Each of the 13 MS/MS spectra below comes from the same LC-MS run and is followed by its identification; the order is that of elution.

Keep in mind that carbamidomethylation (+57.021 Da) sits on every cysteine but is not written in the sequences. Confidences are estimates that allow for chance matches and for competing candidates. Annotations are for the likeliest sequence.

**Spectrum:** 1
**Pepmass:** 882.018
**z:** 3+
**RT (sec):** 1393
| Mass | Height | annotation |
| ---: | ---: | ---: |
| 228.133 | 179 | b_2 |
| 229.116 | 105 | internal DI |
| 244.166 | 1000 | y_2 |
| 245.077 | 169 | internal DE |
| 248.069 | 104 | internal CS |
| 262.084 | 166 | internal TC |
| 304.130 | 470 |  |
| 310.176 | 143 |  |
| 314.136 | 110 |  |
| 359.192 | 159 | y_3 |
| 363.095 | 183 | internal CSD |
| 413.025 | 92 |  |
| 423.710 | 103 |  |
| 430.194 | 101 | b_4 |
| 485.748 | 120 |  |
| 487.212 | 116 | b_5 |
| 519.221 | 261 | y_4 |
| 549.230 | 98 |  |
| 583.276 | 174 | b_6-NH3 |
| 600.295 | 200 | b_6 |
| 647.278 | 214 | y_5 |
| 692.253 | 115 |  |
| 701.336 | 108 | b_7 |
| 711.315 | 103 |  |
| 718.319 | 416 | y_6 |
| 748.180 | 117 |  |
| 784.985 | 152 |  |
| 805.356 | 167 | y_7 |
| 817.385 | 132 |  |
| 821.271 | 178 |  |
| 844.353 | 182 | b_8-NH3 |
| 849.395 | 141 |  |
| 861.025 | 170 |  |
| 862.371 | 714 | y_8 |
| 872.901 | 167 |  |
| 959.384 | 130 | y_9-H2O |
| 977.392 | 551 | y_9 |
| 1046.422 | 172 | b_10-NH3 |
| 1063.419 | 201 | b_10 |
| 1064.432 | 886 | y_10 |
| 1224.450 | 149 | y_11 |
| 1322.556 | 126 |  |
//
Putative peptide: LNSDGLTCSDIDECSDGSAQCDPK
Est. probability: 0.99
Lower-ranked matches: nothing close
Explained intensity: 73%

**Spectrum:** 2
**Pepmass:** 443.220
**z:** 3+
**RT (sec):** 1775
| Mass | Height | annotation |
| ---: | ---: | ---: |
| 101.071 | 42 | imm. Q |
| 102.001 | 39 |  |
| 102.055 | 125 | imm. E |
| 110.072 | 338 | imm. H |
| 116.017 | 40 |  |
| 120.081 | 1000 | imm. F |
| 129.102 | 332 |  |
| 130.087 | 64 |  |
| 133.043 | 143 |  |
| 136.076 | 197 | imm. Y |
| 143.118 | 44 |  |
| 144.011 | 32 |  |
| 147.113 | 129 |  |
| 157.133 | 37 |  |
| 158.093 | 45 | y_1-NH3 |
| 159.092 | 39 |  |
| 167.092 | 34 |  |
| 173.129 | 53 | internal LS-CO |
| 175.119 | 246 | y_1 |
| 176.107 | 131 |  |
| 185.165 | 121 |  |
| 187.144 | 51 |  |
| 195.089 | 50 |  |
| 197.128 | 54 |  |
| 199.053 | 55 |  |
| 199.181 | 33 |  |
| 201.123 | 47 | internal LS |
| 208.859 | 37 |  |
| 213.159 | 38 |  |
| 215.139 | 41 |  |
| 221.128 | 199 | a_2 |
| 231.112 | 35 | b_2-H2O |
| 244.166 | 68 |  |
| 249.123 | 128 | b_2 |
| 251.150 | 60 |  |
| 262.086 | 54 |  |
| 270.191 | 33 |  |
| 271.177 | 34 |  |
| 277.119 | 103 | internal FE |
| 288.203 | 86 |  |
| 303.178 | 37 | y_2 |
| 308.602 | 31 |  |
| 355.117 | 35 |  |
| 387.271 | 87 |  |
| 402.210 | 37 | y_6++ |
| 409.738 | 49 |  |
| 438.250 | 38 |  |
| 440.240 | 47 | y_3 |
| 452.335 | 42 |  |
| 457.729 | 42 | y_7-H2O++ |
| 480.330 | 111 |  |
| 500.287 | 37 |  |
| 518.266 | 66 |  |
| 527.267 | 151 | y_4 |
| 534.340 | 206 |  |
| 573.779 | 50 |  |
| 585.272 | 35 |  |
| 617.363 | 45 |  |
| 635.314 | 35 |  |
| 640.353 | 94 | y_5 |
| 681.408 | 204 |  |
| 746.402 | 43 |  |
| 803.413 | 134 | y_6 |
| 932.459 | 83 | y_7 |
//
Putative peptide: FTFEYLSHQR
Est. probability: 0.99
Lower-ranked matches: nothing close
Explained intensity: 52%

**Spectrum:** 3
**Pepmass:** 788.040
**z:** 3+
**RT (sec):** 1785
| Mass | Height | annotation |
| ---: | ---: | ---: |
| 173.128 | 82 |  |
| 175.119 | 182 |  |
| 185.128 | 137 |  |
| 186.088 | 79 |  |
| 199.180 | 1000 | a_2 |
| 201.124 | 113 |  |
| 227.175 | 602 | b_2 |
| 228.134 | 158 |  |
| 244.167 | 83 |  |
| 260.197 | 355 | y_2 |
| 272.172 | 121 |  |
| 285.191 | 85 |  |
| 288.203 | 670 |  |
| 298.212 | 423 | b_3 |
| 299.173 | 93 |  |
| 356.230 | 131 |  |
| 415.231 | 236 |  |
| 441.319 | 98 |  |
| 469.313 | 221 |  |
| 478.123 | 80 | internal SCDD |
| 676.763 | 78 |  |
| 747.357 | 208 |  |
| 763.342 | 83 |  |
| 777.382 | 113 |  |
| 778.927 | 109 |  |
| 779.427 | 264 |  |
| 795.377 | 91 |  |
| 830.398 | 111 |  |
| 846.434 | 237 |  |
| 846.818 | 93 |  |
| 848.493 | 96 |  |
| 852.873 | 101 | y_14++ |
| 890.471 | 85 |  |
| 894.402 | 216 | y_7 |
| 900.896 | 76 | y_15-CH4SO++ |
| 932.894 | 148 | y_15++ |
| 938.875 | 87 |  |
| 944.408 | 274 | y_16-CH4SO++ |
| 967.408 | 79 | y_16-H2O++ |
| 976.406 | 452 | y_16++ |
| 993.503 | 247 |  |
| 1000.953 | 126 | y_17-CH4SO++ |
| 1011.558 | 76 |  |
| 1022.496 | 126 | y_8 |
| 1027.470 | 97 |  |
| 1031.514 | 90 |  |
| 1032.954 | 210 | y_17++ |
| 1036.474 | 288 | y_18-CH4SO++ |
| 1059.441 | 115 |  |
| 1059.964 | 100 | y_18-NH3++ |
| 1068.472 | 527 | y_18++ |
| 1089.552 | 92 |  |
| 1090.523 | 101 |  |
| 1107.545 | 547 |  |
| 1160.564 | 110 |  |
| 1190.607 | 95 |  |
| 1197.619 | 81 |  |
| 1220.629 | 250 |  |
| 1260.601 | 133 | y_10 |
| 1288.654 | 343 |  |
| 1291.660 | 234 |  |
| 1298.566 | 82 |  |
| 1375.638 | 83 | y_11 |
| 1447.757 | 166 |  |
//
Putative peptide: LIALSCDDVDTHKGWM(+15.99)EDIK
Est. probability: 0.99
Lower-ranked matches: nothing close
Explained intensity: 44%
Probably mixed in: KGVAINFVTNEDIR, 2+, precursor 788.43. Ions: y_1 175.12, b_3 285.19, y_2 288.20, b_4 356.23, b_5 469.31, y_7 846.43, y_8 993.50, y_9 1107.55, y_10 1220.63, b_12 1288.65, y_11 1291.66, y_13 1447.76

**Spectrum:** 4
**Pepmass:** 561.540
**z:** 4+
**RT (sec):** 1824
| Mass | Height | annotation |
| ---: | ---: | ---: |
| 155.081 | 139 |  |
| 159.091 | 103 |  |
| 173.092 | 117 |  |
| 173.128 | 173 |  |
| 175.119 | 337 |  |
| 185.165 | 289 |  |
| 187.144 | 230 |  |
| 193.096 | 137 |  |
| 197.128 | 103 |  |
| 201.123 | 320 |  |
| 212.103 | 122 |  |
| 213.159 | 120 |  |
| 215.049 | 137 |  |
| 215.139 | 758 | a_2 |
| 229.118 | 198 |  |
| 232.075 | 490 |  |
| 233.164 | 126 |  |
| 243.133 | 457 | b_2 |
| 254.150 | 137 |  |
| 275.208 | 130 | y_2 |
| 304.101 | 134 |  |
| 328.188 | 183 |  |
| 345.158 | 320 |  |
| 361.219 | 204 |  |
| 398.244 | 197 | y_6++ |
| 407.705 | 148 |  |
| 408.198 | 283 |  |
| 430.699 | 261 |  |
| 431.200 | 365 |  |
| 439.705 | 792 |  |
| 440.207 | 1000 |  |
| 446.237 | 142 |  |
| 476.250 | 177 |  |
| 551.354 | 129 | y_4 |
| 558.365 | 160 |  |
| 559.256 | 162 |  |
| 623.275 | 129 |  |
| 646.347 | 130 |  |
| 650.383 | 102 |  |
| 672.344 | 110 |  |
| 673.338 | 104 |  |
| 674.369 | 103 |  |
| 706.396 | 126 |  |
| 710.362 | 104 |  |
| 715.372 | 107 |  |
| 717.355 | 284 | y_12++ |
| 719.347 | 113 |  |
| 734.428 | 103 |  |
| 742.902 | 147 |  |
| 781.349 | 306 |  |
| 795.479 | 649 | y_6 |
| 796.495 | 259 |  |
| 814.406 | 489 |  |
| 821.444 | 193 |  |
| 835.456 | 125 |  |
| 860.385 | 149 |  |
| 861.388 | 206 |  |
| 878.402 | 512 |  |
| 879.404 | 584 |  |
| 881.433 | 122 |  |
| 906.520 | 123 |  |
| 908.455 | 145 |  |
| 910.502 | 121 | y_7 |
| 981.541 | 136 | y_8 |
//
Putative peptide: LEPNKEVFTGM(+15.99)ADPFYIKK
Est. probability: 0.90
Lower-ranked matches: nothing close
Explained intensity: 19%
Probably mixed in: ACLVDLEPGTM(+15.99)DSVR, 3+, precursor 560.26. Ions: y_1 175.12, b_2 232.08, b_3 345.16, y_3 361.22, y_4 476.25, b_5 559.26, y_7 781.35, y_8 878.40

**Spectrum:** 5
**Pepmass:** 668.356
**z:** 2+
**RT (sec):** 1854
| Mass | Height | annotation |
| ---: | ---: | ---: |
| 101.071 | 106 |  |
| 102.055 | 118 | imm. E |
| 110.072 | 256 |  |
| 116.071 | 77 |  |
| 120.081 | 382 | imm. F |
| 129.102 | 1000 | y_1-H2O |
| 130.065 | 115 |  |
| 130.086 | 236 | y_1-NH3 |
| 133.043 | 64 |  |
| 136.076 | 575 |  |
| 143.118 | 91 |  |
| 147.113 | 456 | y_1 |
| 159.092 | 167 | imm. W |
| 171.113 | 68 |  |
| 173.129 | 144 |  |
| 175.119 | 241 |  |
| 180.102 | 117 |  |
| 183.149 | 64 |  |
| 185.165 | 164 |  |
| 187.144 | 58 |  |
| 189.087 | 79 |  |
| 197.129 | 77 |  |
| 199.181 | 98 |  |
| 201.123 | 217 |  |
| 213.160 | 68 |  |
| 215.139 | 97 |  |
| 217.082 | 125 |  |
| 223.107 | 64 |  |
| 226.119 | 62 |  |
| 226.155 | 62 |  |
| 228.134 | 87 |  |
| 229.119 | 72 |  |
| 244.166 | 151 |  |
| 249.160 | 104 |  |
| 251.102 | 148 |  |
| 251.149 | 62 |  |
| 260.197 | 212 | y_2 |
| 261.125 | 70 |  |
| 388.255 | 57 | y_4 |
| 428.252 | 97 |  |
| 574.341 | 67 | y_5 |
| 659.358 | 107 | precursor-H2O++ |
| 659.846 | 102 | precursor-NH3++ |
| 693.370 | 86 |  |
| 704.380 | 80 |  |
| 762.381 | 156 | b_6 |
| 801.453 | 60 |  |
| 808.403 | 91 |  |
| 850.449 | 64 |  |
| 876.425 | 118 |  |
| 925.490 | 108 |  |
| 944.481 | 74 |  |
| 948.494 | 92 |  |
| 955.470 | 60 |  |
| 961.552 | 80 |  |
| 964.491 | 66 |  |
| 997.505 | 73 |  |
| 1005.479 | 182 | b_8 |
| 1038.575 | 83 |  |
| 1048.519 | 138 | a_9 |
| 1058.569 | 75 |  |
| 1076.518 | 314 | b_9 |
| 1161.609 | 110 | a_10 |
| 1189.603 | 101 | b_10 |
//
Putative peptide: RVTFEEWGALK
Est. probability: 0.99
Lower-ranked matches: nothing close
Explained intensity: 43%

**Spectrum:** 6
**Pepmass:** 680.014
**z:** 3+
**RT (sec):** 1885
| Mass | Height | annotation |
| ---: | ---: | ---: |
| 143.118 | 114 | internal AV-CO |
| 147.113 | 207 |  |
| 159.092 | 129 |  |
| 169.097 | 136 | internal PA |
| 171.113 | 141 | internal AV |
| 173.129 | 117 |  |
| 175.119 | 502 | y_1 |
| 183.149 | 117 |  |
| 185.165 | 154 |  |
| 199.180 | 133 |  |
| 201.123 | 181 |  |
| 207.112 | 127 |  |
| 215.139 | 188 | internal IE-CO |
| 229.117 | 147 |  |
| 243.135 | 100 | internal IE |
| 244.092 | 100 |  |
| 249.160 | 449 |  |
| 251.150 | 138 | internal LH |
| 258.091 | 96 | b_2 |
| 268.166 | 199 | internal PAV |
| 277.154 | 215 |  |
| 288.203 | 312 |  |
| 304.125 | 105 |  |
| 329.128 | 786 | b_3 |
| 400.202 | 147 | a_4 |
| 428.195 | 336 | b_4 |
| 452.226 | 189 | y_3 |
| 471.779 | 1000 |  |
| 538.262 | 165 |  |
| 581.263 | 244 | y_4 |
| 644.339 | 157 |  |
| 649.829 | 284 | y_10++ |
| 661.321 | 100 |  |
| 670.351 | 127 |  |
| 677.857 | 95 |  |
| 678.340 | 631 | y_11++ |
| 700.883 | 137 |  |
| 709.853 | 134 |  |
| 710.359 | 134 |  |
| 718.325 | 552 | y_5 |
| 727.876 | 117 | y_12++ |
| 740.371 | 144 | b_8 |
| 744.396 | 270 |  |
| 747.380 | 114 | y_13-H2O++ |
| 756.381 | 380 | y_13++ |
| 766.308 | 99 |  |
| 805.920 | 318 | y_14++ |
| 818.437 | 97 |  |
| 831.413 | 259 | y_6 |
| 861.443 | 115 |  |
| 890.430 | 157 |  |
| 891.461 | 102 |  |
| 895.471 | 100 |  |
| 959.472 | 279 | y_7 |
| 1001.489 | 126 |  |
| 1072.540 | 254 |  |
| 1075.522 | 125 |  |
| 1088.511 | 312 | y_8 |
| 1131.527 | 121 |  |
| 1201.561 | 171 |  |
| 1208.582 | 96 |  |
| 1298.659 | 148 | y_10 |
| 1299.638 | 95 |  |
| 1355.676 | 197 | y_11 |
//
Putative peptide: CPAVVGVGPIEQLHEYNR
Est. probability: 0.99
Lower-ranked matches: nothing close
Explained intensity: 52%

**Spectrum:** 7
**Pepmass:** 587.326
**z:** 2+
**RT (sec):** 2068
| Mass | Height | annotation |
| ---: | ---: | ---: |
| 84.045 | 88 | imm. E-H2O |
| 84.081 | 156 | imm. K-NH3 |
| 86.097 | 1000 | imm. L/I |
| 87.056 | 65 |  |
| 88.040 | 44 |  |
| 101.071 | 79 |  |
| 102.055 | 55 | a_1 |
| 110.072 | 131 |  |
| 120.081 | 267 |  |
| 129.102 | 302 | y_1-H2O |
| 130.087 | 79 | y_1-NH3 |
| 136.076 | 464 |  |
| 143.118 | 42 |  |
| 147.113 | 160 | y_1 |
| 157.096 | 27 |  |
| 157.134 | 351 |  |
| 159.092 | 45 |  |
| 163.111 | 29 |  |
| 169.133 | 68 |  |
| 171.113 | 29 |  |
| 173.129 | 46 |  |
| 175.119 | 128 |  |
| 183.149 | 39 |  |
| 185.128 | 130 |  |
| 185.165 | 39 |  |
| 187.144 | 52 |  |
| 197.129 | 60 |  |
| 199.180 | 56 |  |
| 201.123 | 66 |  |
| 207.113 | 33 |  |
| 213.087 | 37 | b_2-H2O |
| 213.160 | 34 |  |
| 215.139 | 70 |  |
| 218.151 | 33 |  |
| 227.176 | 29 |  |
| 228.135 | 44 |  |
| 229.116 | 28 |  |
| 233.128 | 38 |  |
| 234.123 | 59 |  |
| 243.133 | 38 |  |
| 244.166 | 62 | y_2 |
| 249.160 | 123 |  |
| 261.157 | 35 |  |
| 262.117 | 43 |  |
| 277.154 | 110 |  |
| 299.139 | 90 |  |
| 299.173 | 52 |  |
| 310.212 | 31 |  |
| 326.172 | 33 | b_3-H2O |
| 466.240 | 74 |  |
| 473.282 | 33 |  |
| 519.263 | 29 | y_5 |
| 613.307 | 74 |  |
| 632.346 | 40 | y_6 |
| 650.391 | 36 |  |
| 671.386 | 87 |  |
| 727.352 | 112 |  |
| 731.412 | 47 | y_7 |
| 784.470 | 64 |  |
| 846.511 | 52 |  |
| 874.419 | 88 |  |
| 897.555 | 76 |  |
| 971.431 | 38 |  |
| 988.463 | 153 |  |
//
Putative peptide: ETLVVLGSMPK
Est. probability: 0.90
Lower-ranked matches: nothing close
Explained intensity: 34%

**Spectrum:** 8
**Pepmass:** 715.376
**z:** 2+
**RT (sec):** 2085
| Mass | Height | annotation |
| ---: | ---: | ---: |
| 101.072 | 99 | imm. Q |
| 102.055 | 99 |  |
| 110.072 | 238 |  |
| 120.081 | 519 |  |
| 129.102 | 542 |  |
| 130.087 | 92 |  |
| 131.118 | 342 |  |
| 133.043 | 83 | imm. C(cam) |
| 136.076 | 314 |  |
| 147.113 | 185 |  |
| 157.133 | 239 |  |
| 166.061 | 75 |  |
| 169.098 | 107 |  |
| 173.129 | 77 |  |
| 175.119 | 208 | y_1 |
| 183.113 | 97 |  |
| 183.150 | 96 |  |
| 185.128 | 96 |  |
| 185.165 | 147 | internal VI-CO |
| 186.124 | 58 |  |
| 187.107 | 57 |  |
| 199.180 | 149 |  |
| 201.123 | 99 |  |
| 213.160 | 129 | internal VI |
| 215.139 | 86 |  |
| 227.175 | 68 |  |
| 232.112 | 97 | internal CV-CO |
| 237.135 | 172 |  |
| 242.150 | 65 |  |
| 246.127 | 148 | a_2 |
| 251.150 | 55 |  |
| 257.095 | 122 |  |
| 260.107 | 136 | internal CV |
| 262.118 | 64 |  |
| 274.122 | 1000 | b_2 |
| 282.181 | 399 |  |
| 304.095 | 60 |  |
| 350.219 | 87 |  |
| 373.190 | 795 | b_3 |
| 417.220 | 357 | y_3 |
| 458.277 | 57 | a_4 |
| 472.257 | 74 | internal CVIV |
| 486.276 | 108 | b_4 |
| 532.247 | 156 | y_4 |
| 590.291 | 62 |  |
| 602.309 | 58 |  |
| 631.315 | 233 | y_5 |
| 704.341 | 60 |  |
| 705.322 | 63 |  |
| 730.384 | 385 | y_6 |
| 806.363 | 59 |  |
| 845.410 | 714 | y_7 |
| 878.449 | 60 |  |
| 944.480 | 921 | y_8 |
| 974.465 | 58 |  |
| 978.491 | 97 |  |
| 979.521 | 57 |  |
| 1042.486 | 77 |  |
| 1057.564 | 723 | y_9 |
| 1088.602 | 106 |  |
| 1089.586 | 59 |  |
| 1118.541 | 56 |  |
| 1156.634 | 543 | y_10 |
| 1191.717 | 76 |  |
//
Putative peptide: LCVIVDVVDQNR
Est. probability: 0.99
Lower-ranked matches: nothing close
Explained intensity: 56%

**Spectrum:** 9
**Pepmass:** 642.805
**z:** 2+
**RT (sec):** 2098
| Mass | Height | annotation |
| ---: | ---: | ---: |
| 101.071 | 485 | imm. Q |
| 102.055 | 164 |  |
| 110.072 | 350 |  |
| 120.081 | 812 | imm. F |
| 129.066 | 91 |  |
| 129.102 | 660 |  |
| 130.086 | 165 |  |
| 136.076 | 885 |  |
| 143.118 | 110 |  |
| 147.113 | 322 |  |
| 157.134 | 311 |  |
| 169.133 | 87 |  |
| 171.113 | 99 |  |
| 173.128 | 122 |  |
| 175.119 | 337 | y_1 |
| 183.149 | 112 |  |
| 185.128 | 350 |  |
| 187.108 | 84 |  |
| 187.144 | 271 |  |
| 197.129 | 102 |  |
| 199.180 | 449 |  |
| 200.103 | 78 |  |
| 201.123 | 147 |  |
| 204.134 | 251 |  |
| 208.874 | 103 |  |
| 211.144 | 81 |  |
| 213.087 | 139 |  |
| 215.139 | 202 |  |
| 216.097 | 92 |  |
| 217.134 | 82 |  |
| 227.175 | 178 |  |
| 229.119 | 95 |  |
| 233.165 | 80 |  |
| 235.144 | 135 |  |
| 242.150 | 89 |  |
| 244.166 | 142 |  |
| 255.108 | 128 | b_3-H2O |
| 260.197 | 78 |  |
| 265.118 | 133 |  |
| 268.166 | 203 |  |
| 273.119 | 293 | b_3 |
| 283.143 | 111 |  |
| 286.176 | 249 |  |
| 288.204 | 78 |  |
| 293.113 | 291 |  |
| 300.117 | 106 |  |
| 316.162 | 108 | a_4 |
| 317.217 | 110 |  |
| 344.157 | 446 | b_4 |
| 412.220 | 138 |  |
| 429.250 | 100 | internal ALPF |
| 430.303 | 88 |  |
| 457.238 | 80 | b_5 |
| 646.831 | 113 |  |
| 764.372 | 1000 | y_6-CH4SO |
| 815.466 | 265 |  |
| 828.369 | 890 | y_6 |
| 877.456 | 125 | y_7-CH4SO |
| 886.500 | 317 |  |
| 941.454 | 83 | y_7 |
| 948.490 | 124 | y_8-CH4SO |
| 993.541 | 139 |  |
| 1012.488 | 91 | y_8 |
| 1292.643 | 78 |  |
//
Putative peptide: GSQALPFFM(+15.99)DR
Est. probability: 0.90
Lower-ranked matches: nothing close
Explained intensity: 36%

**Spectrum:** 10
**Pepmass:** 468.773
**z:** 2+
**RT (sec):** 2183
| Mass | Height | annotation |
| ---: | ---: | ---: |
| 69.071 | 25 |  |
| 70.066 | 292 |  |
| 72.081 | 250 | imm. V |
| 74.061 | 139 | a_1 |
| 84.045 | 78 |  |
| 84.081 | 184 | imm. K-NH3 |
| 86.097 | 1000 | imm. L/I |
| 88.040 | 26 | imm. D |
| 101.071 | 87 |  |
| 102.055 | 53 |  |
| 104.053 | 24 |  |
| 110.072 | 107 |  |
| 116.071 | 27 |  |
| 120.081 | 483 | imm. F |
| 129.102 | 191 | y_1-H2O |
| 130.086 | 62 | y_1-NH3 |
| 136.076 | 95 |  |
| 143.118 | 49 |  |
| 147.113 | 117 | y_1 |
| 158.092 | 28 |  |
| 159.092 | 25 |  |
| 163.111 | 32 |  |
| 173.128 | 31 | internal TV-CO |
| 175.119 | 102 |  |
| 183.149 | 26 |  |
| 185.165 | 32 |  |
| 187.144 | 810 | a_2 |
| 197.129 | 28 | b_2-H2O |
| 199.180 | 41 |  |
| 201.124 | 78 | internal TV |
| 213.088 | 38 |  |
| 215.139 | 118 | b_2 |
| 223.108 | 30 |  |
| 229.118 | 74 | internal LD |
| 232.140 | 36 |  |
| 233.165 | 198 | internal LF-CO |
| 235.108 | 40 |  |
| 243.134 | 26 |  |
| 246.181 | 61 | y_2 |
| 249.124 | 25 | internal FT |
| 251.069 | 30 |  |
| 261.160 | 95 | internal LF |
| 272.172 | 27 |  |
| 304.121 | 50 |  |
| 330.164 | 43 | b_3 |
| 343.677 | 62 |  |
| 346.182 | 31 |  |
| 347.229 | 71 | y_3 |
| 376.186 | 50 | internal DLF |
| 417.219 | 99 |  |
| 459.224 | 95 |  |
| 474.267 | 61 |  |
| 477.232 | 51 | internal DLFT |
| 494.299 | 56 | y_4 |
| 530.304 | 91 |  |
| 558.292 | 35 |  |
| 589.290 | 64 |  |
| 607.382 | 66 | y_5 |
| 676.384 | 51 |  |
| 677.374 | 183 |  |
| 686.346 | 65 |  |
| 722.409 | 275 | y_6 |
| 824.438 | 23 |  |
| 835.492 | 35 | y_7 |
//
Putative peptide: TLDLFTVK
Est. probability: 0.99
Lower-ranked matches: nothing close
Explained intensity: 67%

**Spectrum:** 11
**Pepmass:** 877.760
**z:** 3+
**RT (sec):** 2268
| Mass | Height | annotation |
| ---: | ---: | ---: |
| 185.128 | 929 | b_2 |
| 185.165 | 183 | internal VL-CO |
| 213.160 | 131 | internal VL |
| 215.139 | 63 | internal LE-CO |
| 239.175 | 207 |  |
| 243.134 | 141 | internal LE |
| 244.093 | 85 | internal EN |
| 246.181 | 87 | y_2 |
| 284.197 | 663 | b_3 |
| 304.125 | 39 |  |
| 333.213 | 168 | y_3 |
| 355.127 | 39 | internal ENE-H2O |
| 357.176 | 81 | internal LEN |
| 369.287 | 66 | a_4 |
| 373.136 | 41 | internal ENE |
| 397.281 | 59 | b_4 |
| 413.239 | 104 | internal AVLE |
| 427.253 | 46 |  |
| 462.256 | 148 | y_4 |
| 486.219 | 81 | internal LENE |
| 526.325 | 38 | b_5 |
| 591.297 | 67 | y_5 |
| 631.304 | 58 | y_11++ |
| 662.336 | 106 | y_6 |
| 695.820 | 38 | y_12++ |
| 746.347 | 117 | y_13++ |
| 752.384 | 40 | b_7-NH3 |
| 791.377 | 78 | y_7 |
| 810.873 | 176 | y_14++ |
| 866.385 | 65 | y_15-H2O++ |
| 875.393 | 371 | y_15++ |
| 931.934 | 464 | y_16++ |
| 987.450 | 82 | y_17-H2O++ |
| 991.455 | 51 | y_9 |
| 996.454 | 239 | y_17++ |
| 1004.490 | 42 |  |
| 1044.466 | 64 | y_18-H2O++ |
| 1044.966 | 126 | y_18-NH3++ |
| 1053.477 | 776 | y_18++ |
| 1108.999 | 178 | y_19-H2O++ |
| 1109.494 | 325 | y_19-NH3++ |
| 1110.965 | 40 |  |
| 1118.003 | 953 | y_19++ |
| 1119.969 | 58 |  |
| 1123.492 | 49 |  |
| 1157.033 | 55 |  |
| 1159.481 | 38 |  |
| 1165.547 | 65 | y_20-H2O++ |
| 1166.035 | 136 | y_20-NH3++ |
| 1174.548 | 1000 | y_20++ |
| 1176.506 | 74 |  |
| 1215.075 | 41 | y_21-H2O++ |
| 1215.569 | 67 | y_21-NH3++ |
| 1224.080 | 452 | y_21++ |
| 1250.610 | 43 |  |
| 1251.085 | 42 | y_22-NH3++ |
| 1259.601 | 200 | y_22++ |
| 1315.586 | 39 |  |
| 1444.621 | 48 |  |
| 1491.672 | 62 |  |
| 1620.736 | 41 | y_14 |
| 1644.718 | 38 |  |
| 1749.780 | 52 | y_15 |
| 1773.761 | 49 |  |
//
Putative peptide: IAVLENELEETENRAEEAEESVK
Est. probability: 0.99
Lower-ranked matches: nothing close
Explained intensity: 91%

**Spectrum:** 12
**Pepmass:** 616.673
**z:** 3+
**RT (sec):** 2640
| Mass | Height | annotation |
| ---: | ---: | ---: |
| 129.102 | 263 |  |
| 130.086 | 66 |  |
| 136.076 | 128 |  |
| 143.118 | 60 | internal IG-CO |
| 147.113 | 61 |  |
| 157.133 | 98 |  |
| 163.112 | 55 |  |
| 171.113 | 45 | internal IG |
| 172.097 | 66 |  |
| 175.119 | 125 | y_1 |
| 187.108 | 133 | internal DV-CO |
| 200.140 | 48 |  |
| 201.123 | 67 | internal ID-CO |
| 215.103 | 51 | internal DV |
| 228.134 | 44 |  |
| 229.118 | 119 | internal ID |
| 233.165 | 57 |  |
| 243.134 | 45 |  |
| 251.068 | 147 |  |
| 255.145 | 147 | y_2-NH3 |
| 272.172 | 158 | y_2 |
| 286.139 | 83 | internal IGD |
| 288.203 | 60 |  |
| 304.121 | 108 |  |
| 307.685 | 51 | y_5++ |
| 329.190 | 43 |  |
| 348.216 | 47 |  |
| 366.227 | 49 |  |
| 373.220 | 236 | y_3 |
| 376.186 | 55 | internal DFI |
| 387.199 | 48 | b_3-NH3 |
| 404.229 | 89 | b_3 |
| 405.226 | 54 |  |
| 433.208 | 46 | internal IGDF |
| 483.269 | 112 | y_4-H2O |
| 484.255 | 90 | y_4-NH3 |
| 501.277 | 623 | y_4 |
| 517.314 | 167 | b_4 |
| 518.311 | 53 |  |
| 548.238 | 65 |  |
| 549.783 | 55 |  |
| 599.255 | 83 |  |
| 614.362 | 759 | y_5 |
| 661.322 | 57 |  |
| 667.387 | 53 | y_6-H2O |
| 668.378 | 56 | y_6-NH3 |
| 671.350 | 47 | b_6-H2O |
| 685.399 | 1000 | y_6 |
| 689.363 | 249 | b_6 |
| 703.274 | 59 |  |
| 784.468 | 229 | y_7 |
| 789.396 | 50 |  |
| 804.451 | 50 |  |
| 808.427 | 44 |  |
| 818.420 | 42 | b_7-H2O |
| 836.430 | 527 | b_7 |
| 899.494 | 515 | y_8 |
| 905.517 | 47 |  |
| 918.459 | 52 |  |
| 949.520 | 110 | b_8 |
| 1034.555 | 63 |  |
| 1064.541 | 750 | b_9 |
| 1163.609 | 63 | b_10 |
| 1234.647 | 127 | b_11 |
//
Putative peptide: KFQIGDFIDVAIQTPR
Est. probability: 0.99
Lower-ranked matches: nothing close
Explained intensity: 77%

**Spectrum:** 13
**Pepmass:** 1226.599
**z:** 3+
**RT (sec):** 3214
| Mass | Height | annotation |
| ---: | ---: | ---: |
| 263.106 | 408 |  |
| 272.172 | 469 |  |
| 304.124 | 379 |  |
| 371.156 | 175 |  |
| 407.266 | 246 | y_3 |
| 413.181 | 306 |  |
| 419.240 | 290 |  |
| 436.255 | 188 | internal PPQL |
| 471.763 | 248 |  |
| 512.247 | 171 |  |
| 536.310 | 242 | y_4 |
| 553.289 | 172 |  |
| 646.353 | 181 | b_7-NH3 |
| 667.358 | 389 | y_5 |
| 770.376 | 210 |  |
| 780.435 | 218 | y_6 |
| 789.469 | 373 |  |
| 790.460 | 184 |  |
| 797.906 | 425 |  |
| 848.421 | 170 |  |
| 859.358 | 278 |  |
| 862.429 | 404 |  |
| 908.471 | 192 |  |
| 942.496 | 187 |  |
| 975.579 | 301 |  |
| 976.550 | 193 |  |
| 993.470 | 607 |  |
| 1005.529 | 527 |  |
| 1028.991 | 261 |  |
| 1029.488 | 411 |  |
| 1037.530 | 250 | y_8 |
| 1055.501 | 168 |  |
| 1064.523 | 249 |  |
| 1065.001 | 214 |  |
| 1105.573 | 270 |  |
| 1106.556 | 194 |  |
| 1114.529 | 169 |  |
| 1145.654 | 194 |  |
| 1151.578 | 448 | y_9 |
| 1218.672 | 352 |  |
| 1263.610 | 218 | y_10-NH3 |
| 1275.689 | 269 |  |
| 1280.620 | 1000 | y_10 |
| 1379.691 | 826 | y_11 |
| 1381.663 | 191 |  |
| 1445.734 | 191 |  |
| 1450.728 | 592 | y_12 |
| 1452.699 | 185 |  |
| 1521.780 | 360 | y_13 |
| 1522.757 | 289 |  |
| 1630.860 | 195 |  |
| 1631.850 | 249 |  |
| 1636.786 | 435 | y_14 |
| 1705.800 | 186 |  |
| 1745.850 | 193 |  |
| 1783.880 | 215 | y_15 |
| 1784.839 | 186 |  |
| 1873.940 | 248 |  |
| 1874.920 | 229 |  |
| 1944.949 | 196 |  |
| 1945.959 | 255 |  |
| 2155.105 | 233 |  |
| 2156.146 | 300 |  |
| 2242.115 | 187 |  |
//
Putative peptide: GVPPQLAKGHQYLGGFDEFDAAVENEQLMEFLK
Est. probability: 0.90
Lower-ranked matches: nothing close
Explained intensity: 31%

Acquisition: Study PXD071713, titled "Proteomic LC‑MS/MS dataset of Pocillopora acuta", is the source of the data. The sample comes from Pocillopora acuta. Sample conditions: material: whole larvae (pool of 10); time: stage 4 settler. The digesting enzyme was trypsin. The spectra come from Q Exactive HF, and fragmentation was by HCD.